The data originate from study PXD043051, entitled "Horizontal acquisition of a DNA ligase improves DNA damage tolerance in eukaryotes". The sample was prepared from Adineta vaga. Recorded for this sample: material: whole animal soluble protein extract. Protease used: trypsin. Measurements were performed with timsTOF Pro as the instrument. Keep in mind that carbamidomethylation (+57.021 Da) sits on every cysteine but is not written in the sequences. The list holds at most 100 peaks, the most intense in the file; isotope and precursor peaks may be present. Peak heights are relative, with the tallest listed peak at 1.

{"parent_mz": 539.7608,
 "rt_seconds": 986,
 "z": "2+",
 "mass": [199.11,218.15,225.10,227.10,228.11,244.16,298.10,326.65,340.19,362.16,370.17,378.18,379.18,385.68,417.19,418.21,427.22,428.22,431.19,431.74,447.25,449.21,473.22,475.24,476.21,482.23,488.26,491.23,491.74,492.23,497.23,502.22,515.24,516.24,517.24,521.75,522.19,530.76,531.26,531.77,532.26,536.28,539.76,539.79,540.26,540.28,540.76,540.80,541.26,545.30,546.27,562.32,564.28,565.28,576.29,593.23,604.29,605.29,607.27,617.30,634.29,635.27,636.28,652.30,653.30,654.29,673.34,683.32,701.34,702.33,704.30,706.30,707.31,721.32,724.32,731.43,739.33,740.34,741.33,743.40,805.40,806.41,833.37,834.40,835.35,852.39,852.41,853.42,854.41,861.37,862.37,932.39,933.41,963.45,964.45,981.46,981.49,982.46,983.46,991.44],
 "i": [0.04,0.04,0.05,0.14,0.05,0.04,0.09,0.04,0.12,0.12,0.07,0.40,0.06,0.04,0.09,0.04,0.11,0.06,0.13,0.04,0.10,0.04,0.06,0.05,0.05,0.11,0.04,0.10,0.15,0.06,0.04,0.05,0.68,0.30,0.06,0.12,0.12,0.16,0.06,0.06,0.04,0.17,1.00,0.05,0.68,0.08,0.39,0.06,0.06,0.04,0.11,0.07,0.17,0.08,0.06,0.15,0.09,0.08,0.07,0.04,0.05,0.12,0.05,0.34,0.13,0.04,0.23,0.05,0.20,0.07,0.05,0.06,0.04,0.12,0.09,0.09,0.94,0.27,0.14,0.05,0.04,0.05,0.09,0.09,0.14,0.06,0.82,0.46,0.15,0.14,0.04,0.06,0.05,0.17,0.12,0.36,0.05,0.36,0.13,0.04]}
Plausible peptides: {"PEISHHCAK": 0.99}
PTMs: only the fixed ones
Calculated monoisotopic mass: 1077.5026 Da
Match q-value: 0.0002
Order taken from the database: A8-K9
Identified fragments: 539.76 is precursor++, 739.33 is y6, 852.41 is y7, 540.26 is precursor++ isotope, 515.24 is y4, 853.42 is y7 isotope, 378.18 is y3, 540.76 is precursor++ 2nd isotope, 981.46 is y8, 982.46 is y8 isotope, 652.30 is y5, 516.24 is y4 isotope, 740.34 is y6 isotope, 673.34 is a6, 701.34 is b6, 564.28 is b5, 536.28 is a5, 963.45 is y8-H2O, 530.76 is precursor-H2O++, 854.41 is y7 2nd isotope, 227.10 is b2, 741.33 is y6 2nd isotope, 861.37 is b7, 431.19 is b7++, 983.46 is y8 2nd isotope, 653.30 is y5 isotope, 362.16 is int. SHH, 340.19 is b3, 635.27 is y5-NH3, 522.19 is int. SHHC, 721.32 is y6-H2O, 964.45 is y8-H2O isotope, 546.27 is b5-H2O, 427.22 is b4, 482.23 is y8-H2O++, 491.23 is y8++, 833.37 is a7, 834.40 is y7-H2O, 298.10 is int. HC, 565.28 is b5 isotope, 370.17 is y6++, 531.26 is precursor-H2O++ isotope, 541.26 is precursor++ 3rd isotope, 379.18 is y3 isotope, 225.10 is int. SH, 475.24 is int. ISHH, 228.11 is b2 isotope, 683.32 is b6-H2O, 636.28 is y5-NH3 isotope, 218.15 is y2, 862.37 is b7 isotope, 326.65 is y5++, 497.23 is y4-H2O, 199.11 is a2